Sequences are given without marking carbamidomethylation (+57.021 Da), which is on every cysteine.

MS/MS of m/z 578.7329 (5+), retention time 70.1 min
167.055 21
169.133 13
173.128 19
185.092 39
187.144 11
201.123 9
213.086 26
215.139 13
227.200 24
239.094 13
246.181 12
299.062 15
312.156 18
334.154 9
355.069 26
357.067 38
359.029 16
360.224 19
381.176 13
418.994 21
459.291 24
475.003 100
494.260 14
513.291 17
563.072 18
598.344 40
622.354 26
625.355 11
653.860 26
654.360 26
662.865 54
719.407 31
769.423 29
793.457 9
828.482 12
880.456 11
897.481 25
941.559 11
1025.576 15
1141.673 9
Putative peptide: DPVSILVKKEELTLEGIKQFYVNVK
Reliability: 0.99
Intensity explained: 61%
Backbone bonds with an ion: 14 of 24
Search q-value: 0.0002
Order taken from the database: D1-P2, S4-I5, V7-T13, G16-I17, V24-K25
Assigned peaks: y(11) 2+ at 662.865; y(10) 2+ at 598.344; a(2) at 185.092; y(12) 2+ at 719.407; y(6) at 769.423; b(2) at 213.086; y(11)-H2O 2+ iso1 at 654.360; y(11)-H2O 2+ at 653.860; y(5) at 622.354; y(7) at 897.481; y(4) at 459.291; internal-SI-CO at 173.128; y(3) at 360.224; b(3) at 312.156; y(8) 2+ at 513.291; y(8) at 1025.576; b(5)-H2O at 494.260; b(4)-H2O at 381.176; internal-LT at 215.139; y(2) at 246.181; internal-LT-CO at 187.144; y(7)-NH3 at 880.456; b(6) at 625.355; internal-SI at 201.123; y(20) 3+ at 793.457

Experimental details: The sample comes from Drosophila melanogaster. Conditions of this sample: material: ovary; extract: streptavidin-enriched biotinylated peptides. Protease used: trypsin. Measured on Orbitrap Eclipse (HCD).